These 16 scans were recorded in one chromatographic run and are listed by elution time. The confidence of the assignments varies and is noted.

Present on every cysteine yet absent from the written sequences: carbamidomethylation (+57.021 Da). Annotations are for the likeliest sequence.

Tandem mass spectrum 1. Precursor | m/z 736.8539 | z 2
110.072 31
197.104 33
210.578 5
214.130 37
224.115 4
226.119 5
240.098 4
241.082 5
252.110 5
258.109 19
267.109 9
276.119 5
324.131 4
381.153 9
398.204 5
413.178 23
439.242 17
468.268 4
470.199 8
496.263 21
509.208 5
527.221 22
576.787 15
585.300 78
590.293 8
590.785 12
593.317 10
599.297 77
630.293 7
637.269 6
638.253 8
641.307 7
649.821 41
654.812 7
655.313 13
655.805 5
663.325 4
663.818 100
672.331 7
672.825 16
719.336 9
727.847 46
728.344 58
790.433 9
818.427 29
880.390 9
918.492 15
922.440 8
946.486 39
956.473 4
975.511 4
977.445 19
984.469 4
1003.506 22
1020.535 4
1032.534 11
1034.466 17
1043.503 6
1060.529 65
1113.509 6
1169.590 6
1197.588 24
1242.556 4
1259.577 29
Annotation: 110.072 imm. H, 197.104 b2-17, 214.130 b2, 226.119 int PQ, 252.110 int GGH, 258.109 y2-18, 267.109 int HQ(deam), 276.119 y2, 324.131 int GHQ(deam), 381.153 int GGHQ(deam), 413.178 y3, 439.242 b4, 468.268 a5, 470.199 y4, 496.263 b5, 527.221 y5, 590.293 b12-18^2, 590.785 b12-17^2, 593.317 b6, 599.297 b12^2, 630.293 y12^2, 638.253 y6-17, 654.812 b13-18^2, 663.818 b13^2, 727.847 precursor-18^2, 728.344 precursor-17^2, 790.433 a8, 818.427 b8, 880.390 y8, 918.492 a9, 946.486 b9, 975.511 a10, 977.445 y9, 1003.506 b10, 1032.534 a11, 1034.466 y10, 1043.503 b11-17, 1060.529 b11, 1169.590 a12, 1197.588 b12, 1242.556 y12-17, 1259.577 y12
Suggested sequence: GRPQGPPQQGGHQ(deam)Q
Est. probability: 0.60
Other possibilities: GRPQGPPQQGGHQQ(deam) (0.35)
The peaks do not settle the modification site.
Measured neutral mass: 1471.693 Da

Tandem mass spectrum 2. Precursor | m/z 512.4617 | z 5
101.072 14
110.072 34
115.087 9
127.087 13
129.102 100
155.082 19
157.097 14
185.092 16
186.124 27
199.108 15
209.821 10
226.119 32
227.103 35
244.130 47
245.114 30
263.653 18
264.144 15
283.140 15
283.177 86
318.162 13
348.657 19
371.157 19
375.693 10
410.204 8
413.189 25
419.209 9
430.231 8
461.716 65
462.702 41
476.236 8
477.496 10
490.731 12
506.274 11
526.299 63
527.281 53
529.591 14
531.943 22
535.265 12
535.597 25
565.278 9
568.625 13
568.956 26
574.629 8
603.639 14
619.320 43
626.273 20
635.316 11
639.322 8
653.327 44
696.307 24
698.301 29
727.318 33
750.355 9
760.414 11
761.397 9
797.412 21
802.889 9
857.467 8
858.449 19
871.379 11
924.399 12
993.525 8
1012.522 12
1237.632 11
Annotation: 101.072 imm. Q, 110.072 imm. H, 127.087 a2, 155.082 b2, 157.097 int SP-28, 185.092 int SP, 186.124 int GK, 226.119 y2-18, 227.103 y2-17, 244.130 y2, 263.653 y5^2, 283.177 b3, 318.162 b7-18^2, 371.157 int PEGS, 375.693 b8^2, 410.204 b9-18^2, 419.209 b9^2, 506.274 y10^2, 526.299 y5, 531.943 y16^3, 535.597 b17^3, 574.629 y17^3, 603.639 y18^3, 619.320 y12^2, 635.316 b7-18, 653.327 b7, 760.414 y7, 797.412 y16^2, 802.889 b17^2, 857.467 y8, 1237.632 y12
Suggested sequence: PGKPEGSPSQGGNKPQ(deam)GPPPHPGKPQ
Est. probability: 0.90
Other possibilities: PGKPEGSPSQGGNKPQGPPPHPGKPQ(deam) (0.05)
The peaks do not settle the modification site.
Calculated monoisotopic mass: 2557.2673 Da
Measured neutral mass: 2557.272 Da

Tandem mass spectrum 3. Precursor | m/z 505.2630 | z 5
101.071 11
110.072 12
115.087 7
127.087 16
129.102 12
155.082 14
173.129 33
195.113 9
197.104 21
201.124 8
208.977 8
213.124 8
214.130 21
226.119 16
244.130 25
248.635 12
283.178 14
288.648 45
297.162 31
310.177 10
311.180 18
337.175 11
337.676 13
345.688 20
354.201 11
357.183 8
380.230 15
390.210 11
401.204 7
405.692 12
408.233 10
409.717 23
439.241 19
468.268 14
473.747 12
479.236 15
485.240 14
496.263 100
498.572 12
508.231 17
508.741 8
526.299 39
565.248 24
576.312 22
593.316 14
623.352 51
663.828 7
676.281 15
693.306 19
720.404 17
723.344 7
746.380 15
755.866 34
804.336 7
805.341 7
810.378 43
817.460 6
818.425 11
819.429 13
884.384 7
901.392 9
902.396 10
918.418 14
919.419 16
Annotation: 101.071 imm. Q, 110.072 imm. H, 127.087 int GP-28, 155.082 int GP, 195.113 int PP, 197.104 b2-17, 214.130 b2, 226.119 y2-18, 244.130 y2, 248.635 b5^2, 283.178 int PGK, 288.648 b6-17^2, 297.162 b6^2, 311.180 b3, 337.175 b7-17^2, 337.676 b7-17^2 iso1, 345.688 b7^2, 380.230 int PPGK, 401.204 b8-17^2, 409.717 b8^2, 439.241 b4, 468.268 a5, 473.747 b9^2, 479.236 b5-17, 485.240 b14^3, 496.263 b5, 526.299 y5, 593.316 b6, 623.352 y6, 720.404 y7, 755.866 b15^2, 817.460 y8, 818.425 b8, 819.429 b8 iso1
Suggested sequence: GRPQGPPQQGGHQQGPPPPPPGKPQ with an M+1 precursor
Est. probability: 0.90
Calculated monoisotopic mass: 2520.2734 Da
Measured neutral mass: 2521.279 Da (M+1 peak)

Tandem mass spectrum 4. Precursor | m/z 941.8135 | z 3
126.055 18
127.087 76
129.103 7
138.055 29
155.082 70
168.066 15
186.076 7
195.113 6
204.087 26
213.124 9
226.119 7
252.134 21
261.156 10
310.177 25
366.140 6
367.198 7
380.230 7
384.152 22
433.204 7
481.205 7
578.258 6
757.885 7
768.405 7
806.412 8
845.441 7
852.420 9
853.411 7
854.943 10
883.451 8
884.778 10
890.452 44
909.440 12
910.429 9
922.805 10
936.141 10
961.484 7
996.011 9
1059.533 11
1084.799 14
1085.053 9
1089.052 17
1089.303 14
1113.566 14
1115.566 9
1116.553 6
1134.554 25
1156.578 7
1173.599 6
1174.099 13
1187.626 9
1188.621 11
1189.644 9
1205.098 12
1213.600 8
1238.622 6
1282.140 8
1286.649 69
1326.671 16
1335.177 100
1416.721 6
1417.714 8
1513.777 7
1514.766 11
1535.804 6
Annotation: 127.087 a2, 129.103 y1-18, 155.082 b2, 195.113 int PP, 226.119 int PQ, 252.134 b3, 261.156 y2, 380.230 int PPGK, 433.204 y4, 845.441 b18^2, 852.420 y8, 890.452 y27^3, 909.440 y9, 922.805 y28^3, 936.141 precursor-17^3, 996.011 y20^2, 1059.533 b11, 1116.553 b12, 1134.554 y11, 1174.099 y24^2, 1213.600 b13, 1282.140 b27^2, 1286.649 y26^2, 1326.671 y27-17^2, 1335.177 y27^2, 1416.721 y14, 1417.714 y14 iso1, 1513.777 y15
Suggested sequence: GPPPQGGNKPQ(deam)GPPPPGKPQGPPPQGDNK
Est. probability: 0.35
Other possibilities: GPPPQGGNKPQGPPPPGKPQGPPPQ(deam)GDNK (0.30); GPPPQGGNKPQGPPPPGKPQ(deam)GPPPQGDNK (0.25); GPPPQGGN(deam)KPQGPPPPGKPQGPPPQGDNK (0.05)
The peaks do not settle the modification site.
Measured neutral mass: 2822.419 Da

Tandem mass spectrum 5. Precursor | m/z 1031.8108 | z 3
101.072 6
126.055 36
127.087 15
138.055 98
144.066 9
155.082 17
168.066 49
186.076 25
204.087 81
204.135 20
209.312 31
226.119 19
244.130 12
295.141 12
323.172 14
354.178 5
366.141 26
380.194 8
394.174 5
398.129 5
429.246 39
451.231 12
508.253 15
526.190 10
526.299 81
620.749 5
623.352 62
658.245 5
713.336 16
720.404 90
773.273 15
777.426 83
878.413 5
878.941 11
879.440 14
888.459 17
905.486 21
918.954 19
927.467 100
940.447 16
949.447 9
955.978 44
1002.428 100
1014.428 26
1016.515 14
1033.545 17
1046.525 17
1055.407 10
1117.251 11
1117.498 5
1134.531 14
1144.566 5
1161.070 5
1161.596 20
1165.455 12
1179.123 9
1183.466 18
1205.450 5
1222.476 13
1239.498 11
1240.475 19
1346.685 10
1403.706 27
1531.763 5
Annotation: 101.072 a2, 127.087 int GP-28, 155.082 int GP, 204.135 y2, 226.119 int PQ, 323.172 int PPQ, 354.178 int PQQ, 380.194 int QGPP, 398.129 b5-17, 429.246 y4, 451.231 int PPQQ, 508.253 int PQQGP, 526.190 b6-17, 526.299 y5, 623.352 y6, 658.245 b7, 720.404 y7, 773.273 b8, 777.426 y8, 878.941 y17^2, 879.440 y17^2 iso1, 888.459 y9-17, 905.486 y9, 918.954 y18-17^2, 927.467 y18^2, 955.978 y19^2, 1016.515 y10-17, 1033.545 y10, 1055.407 b11, 1144.566 y11-17, 1161.070 y23^2, 1161.596 y11, 1165.455 b12-18, 1183.466 b12, 1222.476 b13-18, 1240.475 b13, 1346.685 y13, 1403.706 y14, 1531.763 y15
Suggested sequence: AGDGNQDDGPQQGPPQQGGQQQQGPPPPQGK
Est. probability: 0.99
Calculated monoisotopic mass: 3092.3932 Da
Measured neutral mass: 3092.411 Da

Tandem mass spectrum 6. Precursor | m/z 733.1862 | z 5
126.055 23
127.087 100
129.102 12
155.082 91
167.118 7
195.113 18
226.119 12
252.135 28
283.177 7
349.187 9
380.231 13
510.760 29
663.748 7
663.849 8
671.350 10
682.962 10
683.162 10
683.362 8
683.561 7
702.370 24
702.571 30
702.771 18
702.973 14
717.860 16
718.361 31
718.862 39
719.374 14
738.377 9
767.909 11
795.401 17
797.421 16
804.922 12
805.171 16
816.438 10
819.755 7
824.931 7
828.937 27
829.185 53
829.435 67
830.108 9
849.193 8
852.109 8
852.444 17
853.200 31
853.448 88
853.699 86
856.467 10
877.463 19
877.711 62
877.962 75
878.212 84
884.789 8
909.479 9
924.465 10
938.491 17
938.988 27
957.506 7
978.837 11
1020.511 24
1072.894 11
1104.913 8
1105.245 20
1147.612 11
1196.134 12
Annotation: 127.087 a2, 129.102 y1-18, 155.082 b2, 252.135 b3, 283.177 int PGK, 349.187 b4, 380.231 int PPGK, 510.760 y10^2, 738.377 y7, 795.401 y8, 797.421 y16^2, 819.755 y25^3, 852.109 y26^3, 852.444 y26^3 iso1, 938.491 y19^2, 938.988 y19^2 iso1, 1020.511 y10, 1104.913 y34^3, 1105.245 y34^3 iso1
Suggested sequence: GPPPPPGKPQGPPPQGGNKPQGPPPPGKPQGPPPQGDK with an M+1 precursor
Est. probability: 0.25
Other possibilities: GPPPPPGKPQGPPPQGGN(deam)KPQGPPPPGKPQGPPPQGDK (0.20); GPPPPPGKPQGPPPQ(deam)GGNKPQGPPPPGKPQGPPPQGDK (0.15); GPPPPPGKPQ(deam)GPPPQGGNKPQGPPPPGKPQGPPPQGDK (0.15)
Measured neutral mass: 3660.895 Da (M+1 peak)

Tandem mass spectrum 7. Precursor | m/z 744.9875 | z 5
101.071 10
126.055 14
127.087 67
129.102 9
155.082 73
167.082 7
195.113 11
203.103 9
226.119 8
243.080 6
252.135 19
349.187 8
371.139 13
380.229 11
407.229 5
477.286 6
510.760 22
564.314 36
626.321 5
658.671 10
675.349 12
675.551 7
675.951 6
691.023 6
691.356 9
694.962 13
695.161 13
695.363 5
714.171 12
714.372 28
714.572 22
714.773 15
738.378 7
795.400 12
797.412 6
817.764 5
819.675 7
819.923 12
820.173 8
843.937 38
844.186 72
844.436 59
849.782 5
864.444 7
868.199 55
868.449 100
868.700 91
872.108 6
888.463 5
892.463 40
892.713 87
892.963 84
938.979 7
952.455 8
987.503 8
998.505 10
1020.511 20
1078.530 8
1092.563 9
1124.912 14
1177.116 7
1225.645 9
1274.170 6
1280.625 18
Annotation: 101.071 imm. Q, 127.087 a2, 129.102 y1-18, 155.082 b2, 252.135 b3, 349.187 b4, 380.229 int PPGK, 477.286 int PPPGK, 510.760 y10^2, 626.321 y19^3, 691.023 b21^3, 691.356 b21^3 iso1, 714.171 y36^5, 714.372 y36^5 iso1, 714.572 y36^5 iso2, 714.773 y36^5 iso3, 738.378 y7, 795.400 y8, 872.108 y26^3, 938.979 y19^2, 998.505 y30^3, 1020.511 y10, 1092.563 y33^3, 1124.912 y34^3
Suggested sequence: GPPPPPGKPQGPPQQGGNRPQ(deam)GPPPPGKPQGPPPQGDK
Est. probability: 0.30
Other possibilities: GPPPPPGKPQGPPQQGGN(deam)RPQGPPPPGKPQGPPPQGDK (0.15); GPPPPPGKPQGPPQQ(deam)GGNRPQGPPPPGKPQGPPPQGDK (0.15); GPPPPPGKPQGPPQ(deam)QGGNRPQGPPPPGKPQGPPPQGDK (0.10)
The peaks do not settle the modification site.
Measured neutral mass: 3719.901 Da

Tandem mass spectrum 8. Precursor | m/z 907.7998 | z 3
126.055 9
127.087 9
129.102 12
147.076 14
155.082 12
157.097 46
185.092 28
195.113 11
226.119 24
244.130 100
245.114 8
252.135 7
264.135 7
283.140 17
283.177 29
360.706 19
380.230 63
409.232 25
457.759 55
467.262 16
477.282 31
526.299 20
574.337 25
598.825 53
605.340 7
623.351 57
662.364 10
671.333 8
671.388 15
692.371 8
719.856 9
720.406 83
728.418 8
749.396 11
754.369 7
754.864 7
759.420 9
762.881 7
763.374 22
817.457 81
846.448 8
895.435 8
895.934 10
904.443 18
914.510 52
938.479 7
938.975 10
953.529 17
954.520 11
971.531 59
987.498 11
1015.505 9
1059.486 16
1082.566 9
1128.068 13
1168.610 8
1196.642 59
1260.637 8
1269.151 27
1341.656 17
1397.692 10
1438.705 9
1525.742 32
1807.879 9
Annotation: 127.087 int PG-28, 147.076 y1, 155.082 int PG, 157.097 a2, 185.092 b2, 195.113 int PP, 226.119 y2-18, 244.130 y2, 252.135 int PPG, 264.135 b3-18, 283.140 int PQG, 283.177 int PGK, 360.706 y7^2, 380.230 int PPGK, 409.232 y8^2, 457.759 y9^2, 467.262 b5, 477.282 int PPGKP, 526.299 y5, 574.337 int PPPPGK, 598.825 y12^2, 605.340 int PPGKPQ, 623.351 y6, 692.371 b7, 720.406 y7, 749.396 b8, 754.369 b16-18^2, 754.864 b16-17^2, 763.374 b16^2, 817.457 y8, 846.448 b9, 895.435 b19-18^2, 895.934 b19-17^2, 904.443 b19^2, 914.510 y9, 938.479 y19^2, 938.975 y19^2 iso1, 971.531 y10, 1015.505 y21^2, 1082.566 y11-17, 1128.068 y23^2, 1168.610 b12, 1196.642 y12, 1260.637 y26-17^2, 1269.151 y26^2, 1397.692 b15, 1525.742 b16, 1807.879 b19
Suggested sequence: SPPGKPQGPPPQGGN(deam)QPQGPPPPPGKPQ
Est. probability: 0.75
Other possibilities: SPPGKPQGPPPQGGNQ(deam)PQGPPPPPGKPQ (0.15); SPPGKPQGPPPQ(deam)GGNQPQGPPPPPGKPQ (0.05)
The peaks do not settle the modification site.
Measured neutral mass: 2720.378 Da

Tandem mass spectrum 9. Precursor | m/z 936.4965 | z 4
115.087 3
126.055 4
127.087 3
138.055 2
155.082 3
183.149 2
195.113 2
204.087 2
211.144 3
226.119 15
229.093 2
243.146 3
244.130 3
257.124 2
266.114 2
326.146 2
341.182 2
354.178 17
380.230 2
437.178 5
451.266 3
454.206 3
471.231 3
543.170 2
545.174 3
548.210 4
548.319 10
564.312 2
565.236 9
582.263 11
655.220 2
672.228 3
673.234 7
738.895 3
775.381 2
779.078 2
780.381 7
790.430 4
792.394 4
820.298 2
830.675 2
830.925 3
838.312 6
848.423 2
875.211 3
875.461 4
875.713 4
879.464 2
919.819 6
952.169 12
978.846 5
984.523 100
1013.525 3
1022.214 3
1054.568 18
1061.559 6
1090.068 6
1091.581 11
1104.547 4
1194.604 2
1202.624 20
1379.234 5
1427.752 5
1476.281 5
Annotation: 127.087 int GP-28, 155.082 int GP, 183.149 int PL-28, 195.113 int PP, 211.144 int PL, 226.119 y2-18, 229.093 b3, 244.130 y2, 257.124 int QQ, 326.146 b4, 341.182 y3, 354.178 int PQQ, 437.178 b5-17, 451.266 int PPAGK, 454.206 b5, 548.319 int PPPAGK, 564.312 int PQQPL, 565.236 b6-17, 582.263 b6, 775.381 b8-17, 792.394 b8, 848.423 y8, 879.464 y34^4, 919.819 y27^3, 952.169 y28^3, 984.523 y29^3, 1022.214 y30^3, 1054.568 y31^3, 1061.559 y20^2, 1090.068 y21^2, 1202.624 y23^2, 1379.234 y27^2, 1427.752 y28^2, 1476.281 y29^2
Suggested sequence: GGNPQQPLPPPAGKPQGPPPPPQGGRPHRPPQGQPPQ
Est. probability: 0.90
Calculated monoisotopic mass: 3741.9353 Da
Measured neutral mass: 3741.957 Da

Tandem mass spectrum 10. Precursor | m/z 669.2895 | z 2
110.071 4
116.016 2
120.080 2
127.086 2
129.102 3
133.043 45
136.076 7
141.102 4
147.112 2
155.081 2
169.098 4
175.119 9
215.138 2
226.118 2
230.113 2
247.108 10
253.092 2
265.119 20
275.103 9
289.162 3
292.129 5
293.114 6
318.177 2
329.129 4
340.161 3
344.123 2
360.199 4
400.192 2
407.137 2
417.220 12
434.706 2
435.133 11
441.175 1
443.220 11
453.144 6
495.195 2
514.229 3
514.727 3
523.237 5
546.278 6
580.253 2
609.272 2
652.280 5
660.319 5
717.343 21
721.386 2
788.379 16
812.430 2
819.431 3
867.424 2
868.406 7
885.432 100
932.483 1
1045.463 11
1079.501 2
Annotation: 133.043 imm. C(cam), 136.076 imm. Y, 141.102 int PA-28, 169.098 int PA, 175.119 y1, 226.118 int PAG, 265.119 a2, 275.103 b2-18, 289.162 y2, 293.114 b2, 329.129 int CPA, 340.161 int PAGN, 360.199 y3, 434.706 y8-17^2, 435.133 b3-18, 443.220 y8^2, 453.144 b3, 514.727 y9-17^2, 523.237 y9^2, 546.278 y4, 660.319 y5, 717.343 y6, 788.379 y7, 868.406 y8-17, 885.432 y8, 1045.463 y9
Suggested sequence: Q(deam)YCPAGNWANR
Est. probability: 0.99
Calculated monoisotopic mass: 1336.5619 Da
Measured neutral mass: 1336.564 Da

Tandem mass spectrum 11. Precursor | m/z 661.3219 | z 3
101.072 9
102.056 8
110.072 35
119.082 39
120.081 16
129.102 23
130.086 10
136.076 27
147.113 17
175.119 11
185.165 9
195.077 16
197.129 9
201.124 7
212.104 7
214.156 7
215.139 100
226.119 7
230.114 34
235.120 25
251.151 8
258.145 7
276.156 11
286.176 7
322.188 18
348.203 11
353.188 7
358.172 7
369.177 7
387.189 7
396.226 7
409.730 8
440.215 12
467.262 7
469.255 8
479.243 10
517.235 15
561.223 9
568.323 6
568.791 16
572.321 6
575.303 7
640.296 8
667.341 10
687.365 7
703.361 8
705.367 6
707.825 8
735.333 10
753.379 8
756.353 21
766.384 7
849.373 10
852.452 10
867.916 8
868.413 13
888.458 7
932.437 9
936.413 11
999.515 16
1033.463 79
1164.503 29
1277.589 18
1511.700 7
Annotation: 101.072 imm. Q, 102.056 imm. E, 110.072 imm. H, 129.102 y1-18, 130.086 y1-17, 147.113 y1, 212.104 b2-18, 230.114 b2, 235.120 int PH, 251.151 int HL, 258.145 y2-18, 276.156 y2, 348.203 int LPH, 353.188 b6^2, 358.172 b3, 387.189 y3-18, 409.730 b7^2, 467.262 int QQLP, 479.243 int PHLM, 517.235 y9^2, 575.303 y5, 705.367 b6, 707.825 y12^2, 735.333 y6, 756.353 y13^2, 849.373 y7, 867.916 y15-18^2, 868.413 y15-17^2, 932.437 y16-17^2, 936.413 y8, 1033.463 y9, 1164.503 y10, 1277.589 y11, 1511.700 y13
Suggested sequence: TQQLPHLMPSNCGLEEK
Est. probability: 0.99
Calculated monoisotopic mass: 1980.9397 Da
Measured neutral mass: 1980.944 Da

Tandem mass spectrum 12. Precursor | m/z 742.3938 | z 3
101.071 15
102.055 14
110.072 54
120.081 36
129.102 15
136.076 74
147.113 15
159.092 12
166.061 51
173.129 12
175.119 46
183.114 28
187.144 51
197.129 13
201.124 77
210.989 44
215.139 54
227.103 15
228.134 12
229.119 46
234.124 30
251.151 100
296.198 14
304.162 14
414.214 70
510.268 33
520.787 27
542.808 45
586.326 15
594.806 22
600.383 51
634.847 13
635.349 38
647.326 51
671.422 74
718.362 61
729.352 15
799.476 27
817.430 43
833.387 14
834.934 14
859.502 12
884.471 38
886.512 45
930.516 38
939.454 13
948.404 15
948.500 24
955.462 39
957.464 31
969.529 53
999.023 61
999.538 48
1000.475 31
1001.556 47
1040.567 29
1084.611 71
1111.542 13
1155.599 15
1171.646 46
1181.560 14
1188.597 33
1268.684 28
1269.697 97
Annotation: 101.071 imm. Q, 102.055 a1, 201.124 a2, 229.119 b2, 586.326 y11^2, 600.383 y5, 634.847 y12^2, 671.422 y6, 799.476 y7, 834.934 y15^2, 884.471 y16^2, 886.512 y8, 939.454 b8-18, 948.500 y17^2, 957.464 b8, 999.023 y18^2, 1111.542 b10, 1171.646 y11, 1268.684 y12
Suggested sequence: EVTQVERDPGLDSQAAQLRI
Est. probability: 0.99
Calculated monoisotopic mass: 2224.1448 Da
Measured neutral mass: 2224.160 Da

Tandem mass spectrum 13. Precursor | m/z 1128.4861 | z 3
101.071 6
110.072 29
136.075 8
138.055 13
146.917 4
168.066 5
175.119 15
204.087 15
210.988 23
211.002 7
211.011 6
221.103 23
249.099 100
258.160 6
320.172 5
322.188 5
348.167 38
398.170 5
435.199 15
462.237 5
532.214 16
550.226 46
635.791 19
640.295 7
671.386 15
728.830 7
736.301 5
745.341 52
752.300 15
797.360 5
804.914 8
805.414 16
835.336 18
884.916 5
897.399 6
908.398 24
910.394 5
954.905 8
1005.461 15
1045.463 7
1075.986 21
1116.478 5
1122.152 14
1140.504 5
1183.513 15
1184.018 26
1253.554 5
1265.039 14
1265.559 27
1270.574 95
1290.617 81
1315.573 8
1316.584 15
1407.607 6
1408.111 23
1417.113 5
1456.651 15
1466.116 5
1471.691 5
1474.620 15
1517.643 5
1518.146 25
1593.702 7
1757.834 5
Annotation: 101.071 imm. Q, 110.072 imm. H, 136.075 imm. Y, 175.119 y1, 249.099 b2-18, 348.167 b3-18, 435.199 b4-18, 550.226 b5-18, 635.791 y11^2, 728.830 y12^2, 736.301 b6-18, 745.341 y7, 797.360 y13^2, 897.399 y15^2, 908.398 y8, 954.905 y16^2, 1045.463 y9, 1183.513 y21^2, 1184.018 y21^2 iso1, 1253.554 y11-17, 1265.039 y22^2, 1270.574 y11, 1315.573 y23^2, 1456.651 y12, 1466.116 y25^2, 1593.702 y13
Suggested sequence: Q(deam)HVSDWTYSEGALDEAHWPQHYPACGGQR
Est. probability: 0.85
Calculated monoisotopic mass: 3382.4486 Da
Measured neutral mass: 3382.436 Da

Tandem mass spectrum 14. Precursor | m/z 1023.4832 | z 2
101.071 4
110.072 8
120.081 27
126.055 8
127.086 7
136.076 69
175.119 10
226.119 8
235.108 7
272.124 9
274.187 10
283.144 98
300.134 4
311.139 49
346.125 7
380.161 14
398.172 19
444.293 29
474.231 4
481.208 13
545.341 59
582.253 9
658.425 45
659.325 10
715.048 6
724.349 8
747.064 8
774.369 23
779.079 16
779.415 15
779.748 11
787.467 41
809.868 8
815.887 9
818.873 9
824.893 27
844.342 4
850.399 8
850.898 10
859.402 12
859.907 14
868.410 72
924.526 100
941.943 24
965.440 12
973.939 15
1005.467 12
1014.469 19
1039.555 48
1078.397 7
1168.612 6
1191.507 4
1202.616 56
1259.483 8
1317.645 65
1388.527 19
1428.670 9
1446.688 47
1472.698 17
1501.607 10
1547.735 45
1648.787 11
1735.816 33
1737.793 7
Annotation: 110.072 imm. H, 120.081 imm. F, 136.076 imm. Y, 235.108 int FS, 274.187 y2, 283.144 a2, 311.139 b2, 346.125 int TED, 380.161 b3-18, 398.172 b3, 444.293 y4, 481.208 b4-18, 545.341 y5, 582.253 b5-18, 658.425 y6, 659.325 y11^2, 774.369 y13^2, 787.467 y7, 815.887 y14-18^2, 824.893 y14^2, 844.342 b7, 859.402 y15-18^2, 859.907 y15-18^2 iso1, 868.410 y15^2, 924.526 y8, 941.943 y16^2, 1014.469 precursor-18^2, 1039.555 y9, 1202.616 y10, 1259.483 b10, 1317.645 y11, 1388.527 b11, 1428.670 y12-18, 1446.688 y12, 1501.607 b12, 1547.735 y13, 1648.787 y14, 1735.816 y15
Suggested sequence: YFSTTEDYDHEITGLRV
Est. probability: 0.99
Calculated monoisotopic mass: 2044.9378 Da
Measured neutral mass: 2044.952 Da

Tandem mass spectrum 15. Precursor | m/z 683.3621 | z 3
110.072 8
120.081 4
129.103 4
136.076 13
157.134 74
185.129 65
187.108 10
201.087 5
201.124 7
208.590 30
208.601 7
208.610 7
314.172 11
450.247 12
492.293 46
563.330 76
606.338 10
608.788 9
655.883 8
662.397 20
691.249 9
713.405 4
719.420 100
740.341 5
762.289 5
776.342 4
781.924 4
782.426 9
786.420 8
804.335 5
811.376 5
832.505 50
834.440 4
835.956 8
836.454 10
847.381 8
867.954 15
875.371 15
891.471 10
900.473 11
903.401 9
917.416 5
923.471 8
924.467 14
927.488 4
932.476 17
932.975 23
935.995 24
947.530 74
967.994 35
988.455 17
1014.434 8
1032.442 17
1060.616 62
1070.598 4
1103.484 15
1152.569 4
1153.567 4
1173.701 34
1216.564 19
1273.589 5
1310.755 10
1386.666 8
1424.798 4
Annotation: 110.072 imm. H, 120.081 imm. F, 136.076 imm. Y, 157.134 a2, 185.129 b2, 201.087 int AE, 314.172 b3, 492.293 y4, 563.330 y5, 608.788 b10^2, 655.883 y12^2, 662.397 y6, 719.420 y7, 786.420 y14^2, 811.376 b7-64, 832.505 y8, 835.956 y15-64^2, 836.454 y15-64^2 iso1, 847.381 a7, 867.954 y15^2, 875.371 b7, 900.473 y16-64^2, 923.471 y16-18^2, 932.476 y16^2, 932.975 y16^2 iso1, 935.995 y17-64^2, 947.530 y9, 967.994 y17^2, 988.455 b8, 1060.616 y10, 1152.569 b10-64, 1153.567 b10-64 iso1, 1173.701 y11, 1216.564 b10, 1310.755 y12, 1386.666 b12, 1424.798 y13
Suggested sequence: IAEYM(ox)NHLIDIGVAGFRL
Est. probability: 0.50
Other possibilities: IAEYM(ox)NHLIDIGVAGFRI (0.50)
Leucine and isoleucine cannot be told apart here.
Measured neutral mass: 2047.064 Da

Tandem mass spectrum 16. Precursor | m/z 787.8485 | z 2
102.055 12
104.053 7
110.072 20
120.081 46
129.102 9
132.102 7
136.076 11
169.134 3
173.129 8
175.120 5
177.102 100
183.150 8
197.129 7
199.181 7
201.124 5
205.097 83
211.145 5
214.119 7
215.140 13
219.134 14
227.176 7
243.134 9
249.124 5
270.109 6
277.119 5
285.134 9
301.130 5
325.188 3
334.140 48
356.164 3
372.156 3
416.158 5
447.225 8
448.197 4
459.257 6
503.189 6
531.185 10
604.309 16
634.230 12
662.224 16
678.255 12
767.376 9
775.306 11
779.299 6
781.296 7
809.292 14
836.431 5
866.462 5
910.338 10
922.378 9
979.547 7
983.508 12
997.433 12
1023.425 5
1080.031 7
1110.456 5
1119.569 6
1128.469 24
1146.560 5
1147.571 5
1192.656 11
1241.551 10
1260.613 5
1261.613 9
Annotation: 102.055 imm. E, 104.053 imm. M, 110.072 imm. H, 120.081 imm. F, 132.102 y1, 136.076 imm. Y, 177.102 a2, 201.124 y2-18, 205.097 b2, 215.140 int EL-28, 219.134 y2, 243.134 int EL, 249.124 int FT, 277.119 int FE, 285.134 int HF, 301.130 int YH, 334.140 b3, 416.158 int DYH, 447.225 b4, 448.197 int YHF, 531.185 int DDYH, 604.309 y5, 767.376 y6, 997.433 y8, 1110.456 y9-18, 1128.469 y9, 1241.551 y10
Suggested sequence: GFELMDDYHFTSI
Est. probability: 0.99
Calculated monoisotopic mass: 1573.6759 Da
Measured neutral mass: 1573.682 Da

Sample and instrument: Sampled organism(s): Homo sapiens. Recorded for this sample: material: stimulated saliva; extract: LysC and trypsin digest; method: nano-LC C18 reversed phase, Q Exactive HF, top12 DDA HCD. Peptides were fragmented with HCD.